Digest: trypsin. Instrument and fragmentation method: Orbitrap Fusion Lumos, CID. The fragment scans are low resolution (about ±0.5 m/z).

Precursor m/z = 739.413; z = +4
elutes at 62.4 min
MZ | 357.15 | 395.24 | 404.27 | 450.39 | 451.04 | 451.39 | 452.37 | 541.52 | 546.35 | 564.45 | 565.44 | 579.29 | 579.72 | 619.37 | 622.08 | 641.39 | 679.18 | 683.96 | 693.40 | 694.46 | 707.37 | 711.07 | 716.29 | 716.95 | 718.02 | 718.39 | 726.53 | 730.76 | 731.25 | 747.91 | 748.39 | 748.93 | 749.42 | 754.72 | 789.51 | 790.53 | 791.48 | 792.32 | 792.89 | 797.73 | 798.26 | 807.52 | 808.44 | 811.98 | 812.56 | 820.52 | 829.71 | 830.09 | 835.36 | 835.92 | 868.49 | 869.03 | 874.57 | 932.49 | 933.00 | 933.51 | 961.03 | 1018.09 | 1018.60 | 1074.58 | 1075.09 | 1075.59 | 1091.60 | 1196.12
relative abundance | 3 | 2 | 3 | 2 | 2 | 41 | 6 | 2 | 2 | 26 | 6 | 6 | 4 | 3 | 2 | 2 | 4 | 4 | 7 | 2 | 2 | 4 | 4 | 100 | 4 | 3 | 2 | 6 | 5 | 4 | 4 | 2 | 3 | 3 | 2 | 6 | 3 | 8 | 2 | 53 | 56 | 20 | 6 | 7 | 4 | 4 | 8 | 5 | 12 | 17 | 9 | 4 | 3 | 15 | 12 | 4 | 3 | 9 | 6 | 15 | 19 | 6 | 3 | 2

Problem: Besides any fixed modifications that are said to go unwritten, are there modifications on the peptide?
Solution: Yes: a TMTpro tag on the N-terminus, a TMTpro tag on K4 and a TMTpro tag on K17.

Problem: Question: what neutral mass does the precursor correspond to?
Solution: A neutral mass of 2953.623 Da follows from (m/z − 1.00728) × 4.

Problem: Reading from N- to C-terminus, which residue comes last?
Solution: K (lysine).

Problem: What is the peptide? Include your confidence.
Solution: [TMTpro]-QNEK[TMTpro]EEQQLQGNINELK[TMTpro] (firm, 99%)

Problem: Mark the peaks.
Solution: 451.39 = y1, 564.45 = y2, 693.40 = y3, 807.52 = y4, 811.98 = b8 2+, 868.49 = b9 2+, 932.49 = b10 2+, 961.03 = b11 2+, 1018.09 = b12 2+, 789.51 = y4-H2O, 790.53 = y4-NH3, 1074.58 = b13 2+ or y7-NH3, 452.37 = y1 isotope, 565.44 = y2 isotope, 694.46 = y3 isotope, 791.48 = y4-NH3 isotope, 808.44 = y4 isotope

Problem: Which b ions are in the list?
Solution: b8, b9, b10, b11 and b12.

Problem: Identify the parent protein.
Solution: Early endosome antigen 1 (EEA1, Q15075), residues 949 to 965.